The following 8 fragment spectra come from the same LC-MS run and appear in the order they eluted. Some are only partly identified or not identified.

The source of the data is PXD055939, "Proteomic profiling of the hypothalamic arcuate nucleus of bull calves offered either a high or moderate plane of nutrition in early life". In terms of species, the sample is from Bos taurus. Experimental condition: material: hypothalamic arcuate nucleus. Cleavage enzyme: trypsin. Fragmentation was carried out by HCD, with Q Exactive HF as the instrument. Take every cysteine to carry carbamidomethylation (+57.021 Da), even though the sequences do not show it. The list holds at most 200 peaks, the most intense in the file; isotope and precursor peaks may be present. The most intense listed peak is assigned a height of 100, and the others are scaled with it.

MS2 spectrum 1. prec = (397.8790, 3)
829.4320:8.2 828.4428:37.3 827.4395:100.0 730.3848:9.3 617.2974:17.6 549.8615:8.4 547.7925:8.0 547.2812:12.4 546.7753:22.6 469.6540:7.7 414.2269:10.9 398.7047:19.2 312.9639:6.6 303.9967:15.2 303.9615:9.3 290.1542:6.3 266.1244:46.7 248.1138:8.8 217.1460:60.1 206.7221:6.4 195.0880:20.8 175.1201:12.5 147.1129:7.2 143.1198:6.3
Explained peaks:
175.1201,y1
617.2974,y5
730.3848,y6
827.4395,y7
414.2269,y7 2+
546.7753,y10 2+
143.1198,a2
195.0880,int. GH
266.1244,int. AGH
547.2812,y10 2+ isotope
828.4428,y7 isotope
Call: VAGHPLAQNER, probability 90%
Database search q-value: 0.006

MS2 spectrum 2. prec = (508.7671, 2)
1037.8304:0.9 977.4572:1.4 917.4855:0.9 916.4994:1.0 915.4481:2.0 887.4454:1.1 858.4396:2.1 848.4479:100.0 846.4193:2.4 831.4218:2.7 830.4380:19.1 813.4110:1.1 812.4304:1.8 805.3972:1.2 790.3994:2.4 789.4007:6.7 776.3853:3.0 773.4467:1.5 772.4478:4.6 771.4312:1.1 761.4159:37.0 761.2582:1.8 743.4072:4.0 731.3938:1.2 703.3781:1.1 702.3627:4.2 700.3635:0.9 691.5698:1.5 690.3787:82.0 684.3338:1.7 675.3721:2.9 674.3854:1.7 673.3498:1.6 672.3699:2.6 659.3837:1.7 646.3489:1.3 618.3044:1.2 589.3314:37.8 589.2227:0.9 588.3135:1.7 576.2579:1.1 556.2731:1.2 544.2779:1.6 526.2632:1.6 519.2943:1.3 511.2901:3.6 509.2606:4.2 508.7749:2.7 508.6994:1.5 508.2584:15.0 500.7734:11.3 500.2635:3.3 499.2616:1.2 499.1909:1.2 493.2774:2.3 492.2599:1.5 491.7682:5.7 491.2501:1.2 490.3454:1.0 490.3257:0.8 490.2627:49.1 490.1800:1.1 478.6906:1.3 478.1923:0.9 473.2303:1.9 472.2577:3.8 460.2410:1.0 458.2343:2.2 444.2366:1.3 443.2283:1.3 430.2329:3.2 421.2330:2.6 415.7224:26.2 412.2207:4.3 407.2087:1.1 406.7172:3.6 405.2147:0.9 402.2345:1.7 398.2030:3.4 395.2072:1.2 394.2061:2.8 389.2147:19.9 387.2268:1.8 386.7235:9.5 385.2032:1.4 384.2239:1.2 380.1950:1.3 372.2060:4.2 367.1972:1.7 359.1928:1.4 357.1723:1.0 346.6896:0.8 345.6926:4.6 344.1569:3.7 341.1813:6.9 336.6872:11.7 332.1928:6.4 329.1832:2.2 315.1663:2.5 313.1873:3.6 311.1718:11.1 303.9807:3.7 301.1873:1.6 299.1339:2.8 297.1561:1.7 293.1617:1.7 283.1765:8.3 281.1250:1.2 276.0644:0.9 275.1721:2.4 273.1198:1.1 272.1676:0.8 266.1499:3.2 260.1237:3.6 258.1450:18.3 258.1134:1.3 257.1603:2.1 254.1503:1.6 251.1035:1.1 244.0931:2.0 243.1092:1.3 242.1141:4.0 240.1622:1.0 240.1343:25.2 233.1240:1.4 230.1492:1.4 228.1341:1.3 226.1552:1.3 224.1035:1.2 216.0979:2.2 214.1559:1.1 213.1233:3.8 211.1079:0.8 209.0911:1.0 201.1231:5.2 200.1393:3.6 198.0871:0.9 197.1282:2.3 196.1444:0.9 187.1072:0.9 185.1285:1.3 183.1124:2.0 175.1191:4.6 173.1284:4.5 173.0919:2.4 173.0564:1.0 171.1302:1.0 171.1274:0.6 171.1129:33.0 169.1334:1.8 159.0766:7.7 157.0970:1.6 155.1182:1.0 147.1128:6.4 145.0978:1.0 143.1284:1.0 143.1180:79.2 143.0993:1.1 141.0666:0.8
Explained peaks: -
Call: no peptide assigned
A peptide near this m/z would explain some peaks: VGSPGVSVNAK/2 at m/z 507.78, with y1 147.1128, b2 157.0970, y3 332.1928, b4 341.1813, b5 398.2030, y7 674.3854, y8 771.4312

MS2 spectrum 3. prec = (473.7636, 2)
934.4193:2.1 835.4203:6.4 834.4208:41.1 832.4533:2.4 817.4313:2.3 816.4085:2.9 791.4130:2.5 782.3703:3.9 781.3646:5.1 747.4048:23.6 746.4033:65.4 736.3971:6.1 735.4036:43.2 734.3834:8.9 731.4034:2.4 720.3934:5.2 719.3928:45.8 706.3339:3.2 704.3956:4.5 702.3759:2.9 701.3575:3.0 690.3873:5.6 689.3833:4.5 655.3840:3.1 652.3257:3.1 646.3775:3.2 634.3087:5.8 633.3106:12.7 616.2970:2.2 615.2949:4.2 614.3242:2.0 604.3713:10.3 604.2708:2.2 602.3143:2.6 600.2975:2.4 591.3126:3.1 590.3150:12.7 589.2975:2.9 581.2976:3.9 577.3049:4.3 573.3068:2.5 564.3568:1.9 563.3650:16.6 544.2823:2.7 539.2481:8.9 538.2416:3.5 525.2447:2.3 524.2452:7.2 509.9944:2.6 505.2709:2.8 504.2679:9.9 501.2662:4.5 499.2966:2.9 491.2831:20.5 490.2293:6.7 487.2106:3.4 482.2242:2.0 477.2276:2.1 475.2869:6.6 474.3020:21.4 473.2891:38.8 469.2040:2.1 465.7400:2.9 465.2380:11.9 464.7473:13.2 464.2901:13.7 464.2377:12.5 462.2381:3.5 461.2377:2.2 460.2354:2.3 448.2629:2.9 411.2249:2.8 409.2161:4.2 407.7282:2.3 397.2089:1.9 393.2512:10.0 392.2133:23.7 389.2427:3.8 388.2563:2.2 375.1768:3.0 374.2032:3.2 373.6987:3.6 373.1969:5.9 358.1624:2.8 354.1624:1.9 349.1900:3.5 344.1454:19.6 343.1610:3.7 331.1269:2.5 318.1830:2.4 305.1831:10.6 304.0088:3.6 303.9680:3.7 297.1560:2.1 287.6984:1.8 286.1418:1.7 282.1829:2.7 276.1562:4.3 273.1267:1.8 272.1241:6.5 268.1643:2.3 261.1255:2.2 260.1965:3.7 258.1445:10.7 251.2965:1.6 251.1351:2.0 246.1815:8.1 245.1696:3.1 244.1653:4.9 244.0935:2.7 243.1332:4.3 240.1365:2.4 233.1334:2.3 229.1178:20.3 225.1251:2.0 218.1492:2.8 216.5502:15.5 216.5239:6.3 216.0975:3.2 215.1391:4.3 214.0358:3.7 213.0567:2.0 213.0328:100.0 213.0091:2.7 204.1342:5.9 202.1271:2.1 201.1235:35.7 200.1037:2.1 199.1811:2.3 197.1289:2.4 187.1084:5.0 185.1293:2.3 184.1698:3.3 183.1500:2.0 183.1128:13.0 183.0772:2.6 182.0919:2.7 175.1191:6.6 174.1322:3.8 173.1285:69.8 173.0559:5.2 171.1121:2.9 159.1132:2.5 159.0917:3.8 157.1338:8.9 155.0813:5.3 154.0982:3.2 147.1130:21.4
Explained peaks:
147.1130,y1
260.1965,y2
388.2563,y3
590.3150,y5
689.3833,y6
746.4033,y7
201.1235,b2
258.1445,b3
183.1128,b2-H2O
240.1365,b3-H2O
173.1285,a2
272.1241,int. GVD
331.1269,int. DSQ
174.1322,a2 isotope
202.1271,b2 isotope
273.1267,int. GVD isotope
747.4048,y7 isotope
Call: SLGVDSQIK, probability 55%
Likely co-fragmented peptide: LDDLVSTGK/2 at m/z 474.26, with y2 204.1342, b2 229.1178, y3 305.1831, b3 344.1454, y4 392.2133, y5 491.2831, y6 604.3713, y7 719.3928, y8 834.4208

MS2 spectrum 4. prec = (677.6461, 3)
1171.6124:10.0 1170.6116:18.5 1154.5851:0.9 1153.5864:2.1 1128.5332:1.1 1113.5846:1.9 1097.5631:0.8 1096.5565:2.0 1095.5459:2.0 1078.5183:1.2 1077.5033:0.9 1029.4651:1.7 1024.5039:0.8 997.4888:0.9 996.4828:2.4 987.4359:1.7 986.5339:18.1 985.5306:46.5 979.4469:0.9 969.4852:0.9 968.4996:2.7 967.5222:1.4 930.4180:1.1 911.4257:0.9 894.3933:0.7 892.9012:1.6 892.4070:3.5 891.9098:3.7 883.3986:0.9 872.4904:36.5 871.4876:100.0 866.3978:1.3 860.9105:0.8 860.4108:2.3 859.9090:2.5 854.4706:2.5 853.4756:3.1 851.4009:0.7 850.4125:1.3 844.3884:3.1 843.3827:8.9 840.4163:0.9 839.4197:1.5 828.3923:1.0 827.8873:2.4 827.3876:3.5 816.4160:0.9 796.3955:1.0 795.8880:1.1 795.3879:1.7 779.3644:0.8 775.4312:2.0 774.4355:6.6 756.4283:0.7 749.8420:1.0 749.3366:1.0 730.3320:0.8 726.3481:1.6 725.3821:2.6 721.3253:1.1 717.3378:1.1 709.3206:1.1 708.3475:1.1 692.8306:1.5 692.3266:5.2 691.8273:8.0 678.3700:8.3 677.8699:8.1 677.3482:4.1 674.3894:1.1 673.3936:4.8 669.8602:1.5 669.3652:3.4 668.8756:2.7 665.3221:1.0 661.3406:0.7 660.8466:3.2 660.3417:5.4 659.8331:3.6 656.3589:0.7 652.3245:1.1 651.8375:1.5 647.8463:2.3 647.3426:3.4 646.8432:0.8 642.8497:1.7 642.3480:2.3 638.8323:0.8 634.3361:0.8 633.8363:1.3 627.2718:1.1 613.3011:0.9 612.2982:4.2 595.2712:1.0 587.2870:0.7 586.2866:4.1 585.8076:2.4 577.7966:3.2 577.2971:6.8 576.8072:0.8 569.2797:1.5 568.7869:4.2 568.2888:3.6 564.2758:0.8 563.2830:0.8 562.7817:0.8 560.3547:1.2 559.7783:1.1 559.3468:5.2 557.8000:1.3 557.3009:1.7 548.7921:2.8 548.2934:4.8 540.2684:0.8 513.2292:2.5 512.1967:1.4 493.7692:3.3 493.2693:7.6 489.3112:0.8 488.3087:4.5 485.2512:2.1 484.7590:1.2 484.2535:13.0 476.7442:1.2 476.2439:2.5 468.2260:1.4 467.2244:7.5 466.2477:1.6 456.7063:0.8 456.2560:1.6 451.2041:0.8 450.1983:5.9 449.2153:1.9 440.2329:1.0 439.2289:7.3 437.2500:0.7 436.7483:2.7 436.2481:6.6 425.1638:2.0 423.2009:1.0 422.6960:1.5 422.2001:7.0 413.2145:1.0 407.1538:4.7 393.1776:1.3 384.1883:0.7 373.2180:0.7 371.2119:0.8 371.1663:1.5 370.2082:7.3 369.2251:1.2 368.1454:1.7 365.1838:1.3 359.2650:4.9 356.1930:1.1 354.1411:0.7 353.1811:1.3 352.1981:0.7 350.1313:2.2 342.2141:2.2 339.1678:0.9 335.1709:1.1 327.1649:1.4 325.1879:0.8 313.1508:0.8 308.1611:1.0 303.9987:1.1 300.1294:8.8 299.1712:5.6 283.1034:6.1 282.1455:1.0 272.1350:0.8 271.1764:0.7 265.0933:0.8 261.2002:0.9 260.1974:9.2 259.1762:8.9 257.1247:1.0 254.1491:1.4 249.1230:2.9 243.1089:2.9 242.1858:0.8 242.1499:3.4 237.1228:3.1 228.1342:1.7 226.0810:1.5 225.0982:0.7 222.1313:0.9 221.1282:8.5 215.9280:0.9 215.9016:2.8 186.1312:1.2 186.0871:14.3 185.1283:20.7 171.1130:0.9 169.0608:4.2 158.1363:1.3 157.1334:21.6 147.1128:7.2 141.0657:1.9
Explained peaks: -
Call: no peptide assigned

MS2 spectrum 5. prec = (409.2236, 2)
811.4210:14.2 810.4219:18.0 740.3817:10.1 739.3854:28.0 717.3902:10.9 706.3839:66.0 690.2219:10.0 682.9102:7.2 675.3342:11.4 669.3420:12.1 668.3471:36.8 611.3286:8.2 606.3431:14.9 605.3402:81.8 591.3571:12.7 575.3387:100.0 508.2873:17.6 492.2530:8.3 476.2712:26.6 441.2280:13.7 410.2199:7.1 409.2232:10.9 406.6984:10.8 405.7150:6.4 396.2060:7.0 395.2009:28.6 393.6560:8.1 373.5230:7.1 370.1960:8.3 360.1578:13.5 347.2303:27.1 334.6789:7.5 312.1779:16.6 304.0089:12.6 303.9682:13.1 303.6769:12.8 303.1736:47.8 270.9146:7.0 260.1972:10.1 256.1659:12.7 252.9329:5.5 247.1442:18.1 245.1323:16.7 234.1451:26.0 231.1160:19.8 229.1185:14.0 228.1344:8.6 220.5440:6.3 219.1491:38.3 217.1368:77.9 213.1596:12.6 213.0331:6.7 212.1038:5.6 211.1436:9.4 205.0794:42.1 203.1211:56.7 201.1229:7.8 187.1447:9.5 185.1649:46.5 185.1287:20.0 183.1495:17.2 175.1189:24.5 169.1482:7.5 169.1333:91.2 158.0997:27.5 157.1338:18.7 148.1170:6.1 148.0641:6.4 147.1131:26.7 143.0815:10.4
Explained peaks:
147.1131,y1
260.1972,y2
347.2303,y3
228.1344,b2
409.2232,precursor 2+
148.1170,y1 isotope
Call: NLQDSIK, probability 60%
Likely co-fragmented peptide: MVLAAAGGLEHR/3 at m/z 408.89, with y1 175.1189, b2 231.1160, y2 312.1779, y5 611.3286, y6 668.3471, y7 739.3854, y8 810.4219

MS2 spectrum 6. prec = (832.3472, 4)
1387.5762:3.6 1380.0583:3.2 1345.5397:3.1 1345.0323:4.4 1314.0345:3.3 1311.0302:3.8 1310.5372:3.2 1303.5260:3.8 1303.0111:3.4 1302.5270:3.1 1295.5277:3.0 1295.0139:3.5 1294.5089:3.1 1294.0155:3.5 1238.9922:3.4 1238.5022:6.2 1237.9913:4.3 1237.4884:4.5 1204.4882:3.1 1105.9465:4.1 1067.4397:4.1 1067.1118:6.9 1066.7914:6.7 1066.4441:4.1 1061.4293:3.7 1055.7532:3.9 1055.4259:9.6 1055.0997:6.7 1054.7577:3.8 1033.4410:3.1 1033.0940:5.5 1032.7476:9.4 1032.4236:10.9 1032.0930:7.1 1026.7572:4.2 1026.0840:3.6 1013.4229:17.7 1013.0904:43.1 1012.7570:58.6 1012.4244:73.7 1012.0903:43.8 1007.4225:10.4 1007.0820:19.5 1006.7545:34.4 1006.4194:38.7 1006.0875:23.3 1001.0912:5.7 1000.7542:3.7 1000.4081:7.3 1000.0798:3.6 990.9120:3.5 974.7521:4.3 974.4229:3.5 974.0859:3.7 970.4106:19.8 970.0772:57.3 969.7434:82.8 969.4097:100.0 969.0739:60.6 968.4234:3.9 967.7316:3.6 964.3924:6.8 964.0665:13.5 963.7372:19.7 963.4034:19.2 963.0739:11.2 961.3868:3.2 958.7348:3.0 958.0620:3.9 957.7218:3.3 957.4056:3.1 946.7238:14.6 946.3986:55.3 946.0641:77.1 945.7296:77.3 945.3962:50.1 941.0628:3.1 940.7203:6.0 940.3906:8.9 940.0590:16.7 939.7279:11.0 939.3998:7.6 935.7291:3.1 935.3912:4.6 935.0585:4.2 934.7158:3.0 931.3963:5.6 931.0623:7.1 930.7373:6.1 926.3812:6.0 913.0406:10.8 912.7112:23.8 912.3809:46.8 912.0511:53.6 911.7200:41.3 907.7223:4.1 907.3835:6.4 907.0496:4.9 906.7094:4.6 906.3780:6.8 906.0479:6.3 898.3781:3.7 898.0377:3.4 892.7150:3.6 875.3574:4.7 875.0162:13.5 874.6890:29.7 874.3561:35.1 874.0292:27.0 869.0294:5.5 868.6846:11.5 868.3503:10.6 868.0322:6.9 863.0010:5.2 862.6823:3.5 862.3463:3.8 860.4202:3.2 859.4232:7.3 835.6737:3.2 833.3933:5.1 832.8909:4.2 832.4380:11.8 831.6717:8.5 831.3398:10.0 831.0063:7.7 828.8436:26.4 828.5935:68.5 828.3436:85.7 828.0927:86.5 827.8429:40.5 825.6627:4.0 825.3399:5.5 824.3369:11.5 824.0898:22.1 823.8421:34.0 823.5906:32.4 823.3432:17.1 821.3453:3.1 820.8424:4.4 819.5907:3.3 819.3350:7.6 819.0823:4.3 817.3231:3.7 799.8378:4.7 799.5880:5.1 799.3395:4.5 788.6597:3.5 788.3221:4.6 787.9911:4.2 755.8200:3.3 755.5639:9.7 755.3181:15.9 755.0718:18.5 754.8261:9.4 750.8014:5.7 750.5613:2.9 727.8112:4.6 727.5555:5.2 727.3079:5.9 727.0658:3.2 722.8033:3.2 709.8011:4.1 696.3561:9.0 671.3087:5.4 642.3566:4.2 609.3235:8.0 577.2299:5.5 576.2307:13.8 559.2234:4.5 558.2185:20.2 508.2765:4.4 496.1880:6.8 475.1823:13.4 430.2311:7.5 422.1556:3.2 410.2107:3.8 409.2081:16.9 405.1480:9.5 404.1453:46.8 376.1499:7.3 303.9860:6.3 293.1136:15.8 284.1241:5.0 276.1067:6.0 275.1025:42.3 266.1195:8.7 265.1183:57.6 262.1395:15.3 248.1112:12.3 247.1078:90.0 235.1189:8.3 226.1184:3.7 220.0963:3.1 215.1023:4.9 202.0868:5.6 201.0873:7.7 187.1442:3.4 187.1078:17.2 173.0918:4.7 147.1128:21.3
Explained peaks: -
Call: no peptide assigned

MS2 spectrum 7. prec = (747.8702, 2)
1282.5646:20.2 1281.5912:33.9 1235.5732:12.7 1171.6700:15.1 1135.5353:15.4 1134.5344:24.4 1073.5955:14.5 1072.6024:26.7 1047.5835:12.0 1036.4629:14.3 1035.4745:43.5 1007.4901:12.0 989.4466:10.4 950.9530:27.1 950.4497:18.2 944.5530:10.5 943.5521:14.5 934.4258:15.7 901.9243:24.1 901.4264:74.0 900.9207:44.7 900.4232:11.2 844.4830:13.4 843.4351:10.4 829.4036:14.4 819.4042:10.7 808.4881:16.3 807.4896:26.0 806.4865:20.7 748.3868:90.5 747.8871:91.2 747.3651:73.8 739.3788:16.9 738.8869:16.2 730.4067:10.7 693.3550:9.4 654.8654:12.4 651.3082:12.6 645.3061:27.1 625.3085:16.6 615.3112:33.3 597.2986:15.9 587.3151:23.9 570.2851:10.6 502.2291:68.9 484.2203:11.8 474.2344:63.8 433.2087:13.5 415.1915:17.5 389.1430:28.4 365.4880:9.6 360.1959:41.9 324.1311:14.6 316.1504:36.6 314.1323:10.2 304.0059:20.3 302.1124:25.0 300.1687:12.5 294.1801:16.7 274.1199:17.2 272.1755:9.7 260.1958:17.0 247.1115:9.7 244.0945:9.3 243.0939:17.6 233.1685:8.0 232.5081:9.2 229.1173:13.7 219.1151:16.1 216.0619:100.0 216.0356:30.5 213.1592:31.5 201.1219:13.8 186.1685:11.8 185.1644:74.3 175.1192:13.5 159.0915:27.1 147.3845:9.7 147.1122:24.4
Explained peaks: -
Call: unknown

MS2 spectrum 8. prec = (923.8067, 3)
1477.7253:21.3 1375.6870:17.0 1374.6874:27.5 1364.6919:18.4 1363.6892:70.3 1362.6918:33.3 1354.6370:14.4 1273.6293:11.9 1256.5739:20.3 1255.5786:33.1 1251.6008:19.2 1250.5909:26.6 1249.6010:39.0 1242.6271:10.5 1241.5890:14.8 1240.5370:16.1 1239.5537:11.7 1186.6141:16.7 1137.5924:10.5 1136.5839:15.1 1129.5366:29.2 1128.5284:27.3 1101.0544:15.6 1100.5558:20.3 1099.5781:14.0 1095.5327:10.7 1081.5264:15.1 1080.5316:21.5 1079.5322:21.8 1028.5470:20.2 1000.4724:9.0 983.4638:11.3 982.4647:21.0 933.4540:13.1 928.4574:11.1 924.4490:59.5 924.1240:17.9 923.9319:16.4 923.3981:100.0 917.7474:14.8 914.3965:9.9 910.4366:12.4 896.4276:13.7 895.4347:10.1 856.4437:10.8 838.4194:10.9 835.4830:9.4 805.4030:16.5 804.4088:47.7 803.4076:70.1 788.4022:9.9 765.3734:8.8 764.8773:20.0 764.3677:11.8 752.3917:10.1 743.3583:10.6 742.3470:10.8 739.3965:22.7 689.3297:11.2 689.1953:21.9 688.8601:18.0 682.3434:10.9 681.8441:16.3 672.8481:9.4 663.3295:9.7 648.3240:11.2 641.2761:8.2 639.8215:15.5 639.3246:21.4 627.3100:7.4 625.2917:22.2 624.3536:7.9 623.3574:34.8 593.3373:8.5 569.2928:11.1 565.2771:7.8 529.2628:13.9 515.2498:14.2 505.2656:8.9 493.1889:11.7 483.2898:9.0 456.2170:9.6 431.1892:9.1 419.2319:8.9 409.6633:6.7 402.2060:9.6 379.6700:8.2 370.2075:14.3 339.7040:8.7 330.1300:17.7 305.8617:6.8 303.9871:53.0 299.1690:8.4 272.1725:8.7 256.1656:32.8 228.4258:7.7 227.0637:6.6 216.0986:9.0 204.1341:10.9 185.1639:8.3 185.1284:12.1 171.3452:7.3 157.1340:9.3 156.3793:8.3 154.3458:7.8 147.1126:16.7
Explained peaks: -
Call: unassigned